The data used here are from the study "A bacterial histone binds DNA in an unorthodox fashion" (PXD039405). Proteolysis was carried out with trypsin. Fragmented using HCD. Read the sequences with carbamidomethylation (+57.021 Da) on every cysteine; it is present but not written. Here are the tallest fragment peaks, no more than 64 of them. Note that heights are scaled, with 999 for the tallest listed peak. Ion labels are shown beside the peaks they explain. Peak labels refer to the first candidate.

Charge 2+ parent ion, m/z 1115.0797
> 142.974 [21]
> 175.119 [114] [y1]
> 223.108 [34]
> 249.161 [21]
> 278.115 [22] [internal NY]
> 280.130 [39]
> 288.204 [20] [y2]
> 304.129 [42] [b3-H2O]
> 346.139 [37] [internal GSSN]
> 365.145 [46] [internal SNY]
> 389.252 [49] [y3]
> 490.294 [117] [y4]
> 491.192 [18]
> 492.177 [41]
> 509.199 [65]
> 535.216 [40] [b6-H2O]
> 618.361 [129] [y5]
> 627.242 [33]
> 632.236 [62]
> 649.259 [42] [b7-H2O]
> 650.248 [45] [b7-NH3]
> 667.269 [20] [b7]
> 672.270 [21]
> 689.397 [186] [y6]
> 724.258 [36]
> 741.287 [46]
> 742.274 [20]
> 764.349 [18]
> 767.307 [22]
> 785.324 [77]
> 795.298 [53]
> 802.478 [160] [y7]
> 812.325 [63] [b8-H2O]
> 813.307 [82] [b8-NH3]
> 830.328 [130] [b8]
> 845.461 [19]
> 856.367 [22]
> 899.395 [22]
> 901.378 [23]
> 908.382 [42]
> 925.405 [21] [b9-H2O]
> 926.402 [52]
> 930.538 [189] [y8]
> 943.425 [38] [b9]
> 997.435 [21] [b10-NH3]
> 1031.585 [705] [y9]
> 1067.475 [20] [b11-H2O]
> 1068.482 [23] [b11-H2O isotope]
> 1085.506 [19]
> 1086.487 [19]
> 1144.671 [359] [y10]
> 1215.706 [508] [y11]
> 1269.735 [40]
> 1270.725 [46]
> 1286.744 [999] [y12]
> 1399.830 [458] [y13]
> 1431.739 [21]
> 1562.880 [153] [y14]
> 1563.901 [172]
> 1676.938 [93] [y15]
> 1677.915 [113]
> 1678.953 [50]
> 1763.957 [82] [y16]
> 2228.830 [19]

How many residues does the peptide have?
21 residues.

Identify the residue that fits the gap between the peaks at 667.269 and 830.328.
Between the peaks lies a gap of 163.059, matching tyrosine (Y), for which the residue mass is 163.063.

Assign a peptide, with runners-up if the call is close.
- ASYGSSNYIAAITQLAQTTLR | 0.99

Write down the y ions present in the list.
y1, y2, y3, y4, y5, y6, y7, y8, y9, y10, y11, y12, y13, y14, y15 and y16.

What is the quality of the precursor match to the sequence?
Calculated m/z: 1115.0791; error: +0.5 ppm.